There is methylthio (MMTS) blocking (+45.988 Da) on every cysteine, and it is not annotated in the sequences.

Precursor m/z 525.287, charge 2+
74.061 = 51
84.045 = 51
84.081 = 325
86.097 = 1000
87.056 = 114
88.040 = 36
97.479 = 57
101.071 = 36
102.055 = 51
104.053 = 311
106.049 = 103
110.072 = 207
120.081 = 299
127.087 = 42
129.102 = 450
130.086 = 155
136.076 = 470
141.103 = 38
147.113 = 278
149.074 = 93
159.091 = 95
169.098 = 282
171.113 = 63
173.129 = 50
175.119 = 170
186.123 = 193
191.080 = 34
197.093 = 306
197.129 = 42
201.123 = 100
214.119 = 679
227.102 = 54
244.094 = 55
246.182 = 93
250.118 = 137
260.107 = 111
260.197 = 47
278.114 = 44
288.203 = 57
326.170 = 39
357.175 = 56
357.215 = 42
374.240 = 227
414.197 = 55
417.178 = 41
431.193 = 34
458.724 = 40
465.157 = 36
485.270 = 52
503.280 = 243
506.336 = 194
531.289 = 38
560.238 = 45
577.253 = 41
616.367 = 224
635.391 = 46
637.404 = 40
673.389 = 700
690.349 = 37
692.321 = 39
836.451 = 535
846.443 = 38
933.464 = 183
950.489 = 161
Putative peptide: VNYGLENIK (0.99)
Molecular formula: C47H76N12O15 | Bond coverage: 8 of 8 | Measured neutral mass: 1048.559 Da | Residues the ladder does not order: none
Annotation:
147.113 y1 +K
260.197 y2 +I
374.240 y3 +N
503.280 y4 +E
616.367 y5 +L
673.389 y6 +G
836.451 y7 +Y
950.489 y8 +N
214.119 b2 +VN
129.102 y1-H2O
130.086 y1-NH3
357.215 y3-NH3
485.270 y4-H2O
933.464 y8-NH3
197.093 b2-NH3
417.178 b4-NH3
186.123 a2
171.113 int GL
244.094 int EN
250.118 int NY-CO
278.114 int NY
357.175 int LEN
414.197 int GLEN
84.045 imm. E-H2O
84.081 imm. K-NH3
86.097 imm. L/I
87.056 imm. N
102.055 imm. E
136.076 imm. Y

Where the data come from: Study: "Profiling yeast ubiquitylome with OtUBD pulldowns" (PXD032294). The sample derives from Saccharomyces cerevisiae. Experimental condition: material: whole cell lysate, affinity pulldown eluate; medium: YPD; time: mid-exponential phase. The protein sample was treated with trypsin for digestion. Instrument used: Q Exactive.